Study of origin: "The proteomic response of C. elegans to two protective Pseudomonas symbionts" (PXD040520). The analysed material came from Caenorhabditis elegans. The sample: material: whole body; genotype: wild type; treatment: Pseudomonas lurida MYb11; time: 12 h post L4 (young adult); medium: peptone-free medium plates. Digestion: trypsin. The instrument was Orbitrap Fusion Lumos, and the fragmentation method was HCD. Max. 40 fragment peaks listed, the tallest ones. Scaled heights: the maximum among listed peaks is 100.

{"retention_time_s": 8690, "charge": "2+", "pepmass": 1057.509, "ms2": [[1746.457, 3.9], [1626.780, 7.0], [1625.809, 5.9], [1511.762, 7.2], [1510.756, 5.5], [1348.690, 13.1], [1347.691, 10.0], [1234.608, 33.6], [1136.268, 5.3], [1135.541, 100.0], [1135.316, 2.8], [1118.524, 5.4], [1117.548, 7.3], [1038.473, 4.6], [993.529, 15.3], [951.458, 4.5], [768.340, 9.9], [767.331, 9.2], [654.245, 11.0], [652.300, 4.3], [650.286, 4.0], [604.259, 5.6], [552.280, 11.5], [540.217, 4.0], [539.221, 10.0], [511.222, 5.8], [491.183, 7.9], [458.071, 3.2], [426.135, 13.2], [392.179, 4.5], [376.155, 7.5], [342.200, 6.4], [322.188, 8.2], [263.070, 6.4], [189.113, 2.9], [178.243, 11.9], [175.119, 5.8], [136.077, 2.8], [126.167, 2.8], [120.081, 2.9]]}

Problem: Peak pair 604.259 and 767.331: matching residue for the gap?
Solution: Spacing 163.072 -> tyrosine (Y), residue mass 163.063.

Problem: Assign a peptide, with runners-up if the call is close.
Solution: IDIM[Oxidation]DYIVPGNVTDTEFR (99%)

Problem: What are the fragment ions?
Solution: 1135.541 [y10] | 1234.608 [y11] | 426.135 [internal-M[Oxidation]DY] | 1348.690 [y12 M+1] | 552.280 [y4] | 539.221 [internal-IM[Oxidation]DY] | 1347.691 [y12] | 767.331 [b6] | 322.188 [y2] | 491.183 [internal-DIM[Oxidation]D] | 376.155 [internal-DIM[Oxidation]] | 1511.762 [y13 M+1] | 342.200 [b3] | 263.070 [internal-M[Oxidation]D] | 175.119 [y1] | 604.259 [b5] | 1510.756 [y13] | 1118.524 [y10-NH3] | 1038.473 [y9] | 392.179 [internal-DYI] | 650.286 [y5-NH3] | 120.081 [Imm-F] | 136.077 [Imm-Y]